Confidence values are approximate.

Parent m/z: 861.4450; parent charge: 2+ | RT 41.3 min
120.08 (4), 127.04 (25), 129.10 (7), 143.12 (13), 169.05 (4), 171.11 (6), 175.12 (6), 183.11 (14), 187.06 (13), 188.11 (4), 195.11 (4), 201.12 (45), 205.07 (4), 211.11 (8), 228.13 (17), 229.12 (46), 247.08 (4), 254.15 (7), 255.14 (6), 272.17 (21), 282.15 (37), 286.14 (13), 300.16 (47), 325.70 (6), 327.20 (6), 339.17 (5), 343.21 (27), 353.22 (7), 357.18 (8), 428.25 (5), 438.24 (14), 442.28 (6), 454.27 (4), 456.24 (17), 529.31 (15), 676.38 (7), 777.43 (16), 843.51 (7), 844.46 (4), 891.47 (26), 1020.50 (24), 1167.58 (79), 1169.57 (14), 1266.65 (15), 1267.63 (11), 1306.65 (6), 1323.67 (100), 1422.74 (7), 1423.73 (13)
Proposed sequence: EVAVGVFENTFSVAPR, probability 99%
Modifications: none | Molecular formula: C78H120N20O24 | Error: -1.7 ppm | Share of listed intensity explained: 77% | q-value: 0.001 | Order not fixed by the main ion series: E1-V2
Explained peaks:
immonium F	120.08
internal VA-CO	143.12
internal VA	171.11
y1	175.12
a2	201.12
b2-H2O	211.11
internal AVG	228.13
b2	229.12
y2-NH3	255.14
y2	272.17
b3-H2O	282.15
b3	300.16
internal VAVG	327.20
y3	343.21
b5-H2O	438.24
y4	442.28
b5	456.24
y5	529.31
y6	676.38
y7	777.43
y8	891.47
y9	1020.50
y10	1167.58
y11	1266.65
y12-NH3	1306.65
y12	1323.67
y13	1422.74

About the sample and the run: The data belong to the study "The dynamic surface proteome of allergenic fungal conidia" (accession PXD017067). Experimental condition: material: resting conidia. For digestion, trypsin was used. The experiment used Q Exactive as its mass spectrometer.